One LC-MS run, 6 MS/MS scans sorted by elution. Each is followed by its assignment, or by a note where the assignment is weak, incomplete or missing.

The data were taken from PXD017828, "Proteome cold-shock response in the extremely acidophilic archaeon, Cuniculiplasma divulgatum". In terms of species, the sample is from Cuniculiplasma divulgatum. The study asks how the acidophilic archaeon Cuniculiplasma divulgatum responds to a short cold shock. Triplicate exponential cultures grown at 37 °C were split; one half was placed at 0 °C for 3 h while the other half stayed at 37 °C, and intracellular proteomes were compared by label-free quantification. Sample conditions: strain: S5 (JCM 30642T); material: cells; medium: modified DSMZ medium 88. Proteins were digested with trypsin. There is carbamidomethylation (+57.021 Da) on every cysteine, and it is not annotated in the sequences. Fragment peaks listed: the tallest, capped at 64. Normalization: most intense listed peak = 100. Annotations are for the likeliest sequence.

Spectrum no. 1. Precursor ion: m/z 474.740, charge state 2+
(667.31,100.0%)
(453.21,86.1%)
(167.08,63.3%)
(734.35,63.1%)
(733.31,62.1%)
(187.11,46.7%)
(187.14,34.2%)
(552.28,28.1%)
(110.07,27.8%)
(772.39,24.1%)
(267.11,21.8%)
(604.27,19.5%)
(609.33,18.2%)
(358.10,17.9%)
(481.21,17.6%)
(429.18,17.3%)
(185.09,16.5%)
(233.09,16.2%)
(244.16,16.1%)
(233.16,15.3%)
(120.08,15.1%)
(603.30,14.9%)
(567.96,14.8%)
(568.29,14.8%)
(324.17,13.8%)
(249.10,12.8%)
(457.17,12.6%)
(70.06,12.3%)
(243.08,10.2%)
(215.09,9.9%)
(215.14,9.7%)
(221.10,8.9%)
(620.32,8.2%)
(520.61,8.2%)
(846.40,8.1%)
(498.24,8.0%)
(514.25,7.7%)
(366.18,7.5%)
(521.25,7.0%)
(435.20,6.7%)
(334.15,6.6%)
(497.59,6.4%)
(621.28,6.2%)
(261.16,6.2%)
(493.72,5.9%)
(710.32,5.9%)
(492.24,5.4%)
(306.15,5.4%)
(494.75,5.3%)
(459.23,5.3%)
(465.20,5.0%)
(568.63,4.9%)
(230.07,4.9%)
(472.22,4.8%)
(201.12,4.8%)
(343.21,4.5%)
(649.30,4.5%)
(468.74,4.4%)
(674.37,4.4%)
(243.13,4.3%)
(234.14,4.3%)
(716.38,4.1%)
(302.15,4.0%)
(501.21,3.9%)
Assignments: none made
Call: not identified
Precursor neutral mass: 947.465 Da

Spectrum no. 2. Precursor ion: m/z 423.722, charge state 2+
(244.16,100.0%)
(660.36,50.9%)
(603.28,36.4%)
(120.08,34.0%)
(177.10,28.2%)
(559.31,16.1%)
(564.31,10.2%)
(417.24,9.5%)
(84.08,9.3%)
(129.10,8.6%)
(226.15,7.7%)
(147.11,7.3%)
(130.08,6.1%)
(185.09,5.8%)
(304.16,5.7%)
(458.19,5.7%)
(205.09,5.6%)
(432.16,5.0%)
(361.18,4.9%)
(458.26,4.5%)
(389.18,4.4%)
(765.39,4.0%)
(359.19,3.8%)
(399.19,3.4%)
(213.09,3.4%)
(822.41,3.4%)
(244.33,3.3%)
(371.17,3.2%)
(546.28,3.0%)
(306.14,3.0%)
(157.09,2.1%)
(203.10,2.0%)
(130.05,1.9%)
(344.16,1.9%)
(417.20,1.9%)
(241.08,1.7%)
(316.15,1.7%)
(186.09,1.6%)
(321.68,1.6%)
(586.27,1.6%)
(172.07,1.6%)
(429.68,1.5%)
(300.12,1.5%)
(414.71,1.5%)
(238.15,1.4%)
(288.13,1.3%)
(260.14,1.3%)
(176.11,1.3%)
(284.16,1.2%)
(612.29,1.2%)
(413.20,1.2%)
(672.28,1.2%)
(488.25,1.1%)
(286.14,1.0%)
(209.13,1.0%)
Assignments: none made
Call: unknown
Precursor neutral mass: 845.429 Da

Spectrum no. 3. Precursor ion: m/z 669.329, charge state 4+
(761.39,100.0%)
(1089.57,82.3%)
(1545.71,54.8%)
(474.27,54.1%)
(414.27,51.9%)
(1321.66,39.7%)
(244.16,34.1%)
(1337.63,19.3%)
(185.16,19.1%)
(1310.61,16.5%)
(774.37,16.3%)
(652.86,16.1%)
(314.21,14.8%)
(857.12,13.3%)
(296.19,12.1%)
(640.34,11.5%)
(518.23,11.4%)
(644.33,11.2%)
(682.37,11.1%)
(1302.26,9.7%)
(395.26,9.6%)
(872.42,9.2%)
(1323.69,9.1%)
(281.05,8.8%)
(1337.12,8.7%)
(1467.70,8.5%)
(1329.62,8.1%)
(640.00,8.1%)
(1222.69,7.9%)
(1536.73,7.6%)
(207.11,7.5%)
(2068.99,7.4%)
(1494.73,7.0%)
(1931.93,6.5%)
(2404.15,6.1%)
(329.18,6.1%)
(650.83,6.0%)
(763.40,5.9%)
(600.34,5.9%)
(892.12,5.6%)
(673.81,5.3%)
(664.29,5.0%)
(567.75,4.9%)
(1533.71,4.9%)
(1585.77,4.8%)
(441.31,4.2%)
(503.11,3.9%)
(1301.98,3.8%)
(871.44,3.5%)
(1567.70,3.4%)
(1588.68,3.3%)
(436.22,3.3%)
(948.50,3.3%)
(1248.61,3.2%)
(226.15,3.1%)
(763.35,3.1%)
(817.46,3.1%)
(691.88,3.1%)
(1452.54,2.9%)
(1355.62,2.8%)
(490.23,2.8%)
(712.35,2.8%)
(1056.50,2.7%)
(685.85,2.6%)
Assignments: none made
Call: not identified
Precursor neutral mass: 2673.287 Da

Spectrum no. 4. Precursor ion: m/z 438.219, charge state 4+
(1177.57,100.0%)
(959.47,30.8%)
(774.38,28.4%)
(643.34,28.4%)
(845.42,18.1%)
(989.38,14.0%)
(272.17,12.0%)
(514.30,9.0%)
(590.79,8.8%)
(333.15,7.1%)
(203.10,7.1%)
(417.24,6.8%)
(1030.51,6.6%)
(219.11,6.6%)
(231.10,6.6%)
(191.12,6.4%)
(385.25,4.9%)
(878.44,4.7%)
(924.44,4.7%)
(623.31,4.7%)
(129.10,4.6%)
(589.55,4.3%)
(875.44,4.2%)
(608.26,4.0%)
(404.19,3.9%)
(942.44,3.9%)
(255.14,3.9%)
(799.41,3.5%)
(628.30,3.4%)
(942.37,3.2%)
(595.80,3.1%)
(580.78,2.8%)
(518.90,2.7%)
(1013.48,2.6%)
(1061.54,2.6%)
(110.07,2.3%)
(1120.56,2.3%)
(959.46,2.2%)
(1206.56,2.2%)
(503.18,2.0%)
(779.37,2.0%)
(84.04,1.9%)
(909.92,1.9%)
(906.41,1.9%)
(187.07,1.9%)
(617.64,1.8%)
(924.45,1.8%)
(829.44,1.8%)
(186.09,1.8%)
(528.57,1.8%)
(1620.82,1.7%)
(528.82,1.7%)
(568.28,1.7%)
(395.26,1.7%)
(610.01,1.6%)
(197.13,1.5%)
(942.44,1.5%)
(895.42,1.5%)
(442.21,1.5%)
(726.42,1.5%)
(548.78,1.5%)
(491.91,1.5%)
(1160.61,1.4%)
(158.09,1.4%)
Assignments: none made
Call: unidentified
Precursor neutral mass: 1748.847 Da

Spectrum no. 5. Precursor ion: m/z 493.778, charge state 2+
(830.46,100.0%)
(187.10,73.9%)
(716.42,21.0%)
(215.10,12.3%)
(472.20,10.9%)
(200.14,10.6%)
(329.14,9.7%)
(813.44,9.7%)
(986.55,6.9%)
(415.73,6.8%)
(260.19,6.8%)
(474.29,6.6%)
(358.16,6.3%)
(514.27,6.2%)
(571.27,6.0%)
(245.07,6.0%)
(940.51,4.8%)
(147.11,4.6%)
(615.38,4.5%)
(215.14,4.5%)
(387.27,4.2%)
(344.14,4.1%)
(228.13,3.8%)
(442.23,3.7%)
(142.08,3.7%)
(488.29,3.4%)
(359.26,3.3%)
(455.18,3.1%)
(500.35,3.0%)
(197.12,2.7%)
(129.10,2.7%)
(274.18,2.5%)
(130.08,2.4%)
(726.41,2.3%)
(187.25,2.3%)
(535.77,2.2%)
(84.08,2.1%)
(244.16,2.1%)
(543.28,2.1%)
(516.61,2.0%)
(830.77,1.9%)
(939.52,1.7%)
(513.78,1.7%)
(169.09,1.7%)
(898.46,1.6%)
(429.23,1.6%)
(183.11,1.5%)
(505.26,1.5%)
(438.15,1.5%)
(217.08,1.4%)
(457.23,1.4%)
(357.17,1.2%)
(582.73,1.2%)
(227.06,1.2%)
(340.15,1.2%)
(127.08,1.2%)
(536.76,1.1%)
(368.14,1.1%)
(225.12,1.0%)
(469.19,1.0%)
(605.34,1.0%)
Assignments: 274.18 (y2 +VR); 387.27 (y3 +L); 500.35 (y4 +L); 615.38 (y5 +D); 726.41 (y6-H2O); 225.12 (b2-H2O); 469.19 (b4-H2O); 215.14 (a2); 986.55 (parent)
Call: ELEDLLVR, medium
Precursor neutral mass: 985.541 Da

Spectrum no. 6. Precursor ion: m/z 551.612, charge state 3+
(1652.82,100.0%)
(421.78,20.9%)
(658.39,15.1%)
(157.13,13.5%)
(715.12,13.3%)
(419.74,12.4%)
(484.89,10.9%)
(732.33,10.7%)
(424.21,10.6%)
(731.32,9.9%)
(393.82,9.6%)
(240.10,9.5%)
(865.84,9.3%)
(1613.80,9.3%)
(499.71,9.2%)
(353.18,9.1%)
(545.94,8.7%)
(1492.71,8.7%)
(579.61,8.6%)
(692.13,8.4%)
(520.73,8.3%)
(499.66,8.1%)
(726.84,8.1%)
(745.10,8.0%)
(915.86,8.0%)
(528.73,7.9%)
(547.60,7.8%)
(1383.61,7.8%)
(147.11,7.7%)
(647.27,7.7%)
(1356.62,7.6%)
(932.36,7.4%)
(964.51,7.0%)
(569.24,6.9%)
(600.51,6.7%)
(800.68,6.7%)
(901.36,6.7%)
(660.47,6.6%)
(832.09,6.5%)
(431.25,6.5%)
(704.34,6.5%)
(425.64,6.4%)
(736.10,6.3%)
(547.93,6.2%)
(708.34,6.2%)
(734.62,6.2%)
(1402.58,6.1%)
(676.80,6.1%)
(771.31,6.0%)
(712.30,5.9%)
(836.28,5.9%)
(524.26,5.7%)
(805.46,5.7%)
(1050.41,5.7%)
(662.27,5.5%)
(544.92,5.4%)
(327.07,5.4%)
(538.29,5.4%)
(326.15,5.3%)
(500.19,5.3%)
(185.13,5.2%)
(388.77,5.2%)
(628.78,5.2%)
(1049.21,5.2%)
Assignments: none made
Call: unknown
Precursor neutral mass: 1651.814 Da